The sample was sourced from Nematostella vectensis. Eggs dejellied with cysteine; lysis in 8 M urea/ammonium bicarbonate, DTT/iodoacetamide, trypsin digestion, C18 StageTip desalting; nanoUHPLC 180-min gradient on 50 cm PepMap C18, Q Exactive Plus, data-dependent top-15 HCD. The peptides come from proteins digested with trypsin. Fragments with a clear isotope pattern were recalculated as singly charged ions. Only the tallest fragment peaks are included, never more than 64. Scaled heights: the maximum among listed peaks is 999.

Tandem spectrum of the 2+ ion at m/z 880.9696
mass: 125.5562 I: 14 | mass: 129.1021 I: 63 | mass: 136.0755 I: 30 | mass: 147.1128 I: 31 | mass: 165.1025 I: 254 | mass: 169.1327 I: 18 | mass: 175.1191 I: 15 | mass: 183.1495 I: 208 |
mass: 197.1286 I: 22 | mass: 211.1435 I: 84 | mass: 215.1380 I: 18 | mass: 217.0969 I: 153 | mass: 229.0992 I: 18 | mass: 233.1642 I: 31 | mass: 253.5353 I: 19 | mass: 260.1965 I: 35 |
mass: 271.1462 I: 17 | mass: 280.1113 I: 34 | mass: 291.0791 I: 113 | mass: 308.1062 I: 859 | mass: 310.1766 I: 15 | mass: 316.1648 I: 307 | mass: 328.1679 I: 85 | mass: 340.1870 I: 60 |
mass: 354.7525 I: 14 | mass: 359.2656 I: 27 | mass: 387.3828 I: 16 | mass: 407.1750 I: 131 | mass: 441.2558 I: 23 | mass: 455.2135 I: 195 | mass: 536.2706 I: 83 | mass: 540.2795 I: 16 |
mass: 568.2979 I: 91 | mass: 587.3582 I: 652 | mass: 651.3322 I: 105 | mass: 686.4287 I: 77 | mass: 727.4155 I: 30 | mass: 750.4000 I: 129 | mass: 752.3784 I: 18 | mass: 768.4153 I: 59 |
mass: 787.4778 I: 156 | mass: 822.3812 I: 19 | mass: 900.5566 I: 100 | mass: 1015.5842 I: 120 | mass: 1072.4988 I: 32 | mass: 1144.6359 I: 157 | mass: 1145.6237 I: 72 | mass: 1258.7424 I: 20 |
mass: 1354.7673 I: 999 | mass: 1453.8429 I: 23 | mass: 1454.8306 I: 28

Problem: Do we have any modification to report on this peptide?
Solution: Yes, this peptide carries carbamidomethylation on C2.

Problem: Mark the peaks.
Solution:
147.1128 y1
260.1965 y2
359.2656 y3
587.3582 y5
686.4287 y6
787.4778 y7
900.5566 y8
1015.5842 y9
1144.6359 y10
1354.7673 y12
1453.8429 y13
727.4155 y13^2+
308.1062 b2
407.1750 b3
129.1021 y1-18
280.1113 a2
169.1327 internal VP-28
183.1495 internal PI-28
197.1286 internal VP
211.1435 internal PI
215.1380 internal IT
229.0992 internal PM
328.1679 internal VPM
340.1870 internal PIE
441.2558 internal PMVL
455.2135 internal PIED
568.2979 internal PIEDI

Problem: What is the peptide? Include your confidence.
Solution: FC[Carbamidomethyl]VPIEDITVPMVLK
ID confidence: near certain, 99%
Next best: n/a

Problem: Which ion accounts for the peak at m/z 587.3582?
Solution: Ion y5 is the peak at m/z 587.3582: the last 5 residues (PMVLK), charge 1+.

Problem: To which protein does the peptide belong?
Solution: C2 domain-containing protein (NEMVEDRAFT_v1g91324, A7RS41), residues 54 to 68.

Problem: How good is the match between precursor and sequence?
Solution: Error in ppm: -0.3 (calculated m/z 880.9699).